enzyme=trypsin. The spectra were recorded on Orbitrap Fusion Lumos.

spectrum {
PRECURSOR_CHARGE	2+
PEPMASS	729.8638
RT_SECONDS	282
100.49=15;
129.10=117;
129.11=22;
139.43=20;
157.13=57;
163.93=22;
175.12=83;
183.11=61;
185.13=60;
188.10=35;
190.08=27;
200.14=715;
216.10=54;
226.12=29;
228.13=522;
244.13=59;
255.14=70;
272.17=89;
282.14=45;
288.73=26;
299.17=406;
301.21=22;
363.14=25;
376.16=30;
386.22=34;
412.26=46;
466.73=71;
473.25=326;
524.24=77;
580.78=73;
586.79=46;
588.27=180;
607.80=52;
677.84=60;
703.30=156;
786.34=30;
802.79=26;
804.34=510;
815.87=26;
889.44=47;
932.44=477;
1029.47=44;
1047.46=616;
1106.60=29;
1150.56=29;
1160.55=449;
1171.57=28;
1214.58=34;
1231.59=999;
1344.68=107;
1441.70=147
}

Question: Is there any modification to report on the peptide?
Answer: None to report.

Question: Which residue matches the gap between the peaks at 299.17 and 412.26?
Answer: With a residue mass of 113.08, leucine or isoleucine (L/I) matches the gap of 113.09.

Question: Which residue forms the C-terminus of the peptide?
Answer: Arginine, i.e. R.

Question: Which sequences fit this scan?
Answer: NIALDKTDDSNPR (99%)

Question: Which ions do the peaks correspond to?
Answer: 175.12 y1 +R, 272.17 y2 +P, 386.22 y3 +N, 473.25 y4 +S, 588.27 y5 +D, 703.30 y6 +D, 804.34 y7 +T, 932.44 y8 +K, 466.73 y8++, 1047.46 y9 +D, 524.24 y9++, 1160.55 y10 +L, 580.78 y10++, 1231.59 y11 +A, 1344.68 y12 +I, 228.13 b2 +NI, 299.17 b3 +A, 412.26 b4 +L, 255.14 y2-NH3, 786.34 y7-H2O, 1029.47 y9-H2O, 1214.58 y11-NH3, 282.14 b3-NH3, 200.14 a2, 157.13 internal IA-CO, 185.13 internal IA, 244.13 internal DK

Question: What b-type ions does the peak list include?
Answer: b2, b3 and b4.

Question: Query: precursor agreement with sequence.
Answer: Using the theoretical m/z of 729.8628, one obtains an error of +1.4 ppm.